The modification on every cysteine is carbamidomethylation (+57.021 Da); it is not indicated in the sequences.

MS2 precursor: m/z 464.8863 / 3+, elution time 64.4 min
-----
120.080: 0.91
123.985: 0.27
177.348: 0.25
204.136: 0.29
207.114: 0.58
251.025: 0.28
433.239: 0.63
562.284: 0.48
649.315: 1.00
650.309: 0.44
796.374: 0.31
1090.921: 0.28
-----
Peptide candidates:
1) SFNTFFSETGAGK | 0.90
Chemical formula: C63H89N15O21
Matched intensity: 73%
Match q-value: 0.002
Cleavage: one end was not made by the enzyme
Order taken from the database: S1-F5, T9-A11, G12-K13
Annotated peaks: 120.080 -> immonium F, 204.136 -> y(2), 207.114 -> a(2), 433.239 -> y(5), 562.284 -> y(6), 649.315 -> y(7), 796.374 -> y(8)

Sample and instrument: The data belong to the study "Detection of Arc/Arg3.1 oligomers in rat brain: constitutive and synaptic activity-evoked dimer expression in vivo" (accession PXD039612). Species sampled: Rattus norvegicus. The protein sample was treated with trypsin for digestion. The instrument was Orbitrap Exploris 480, and the fragmentation method was HCD.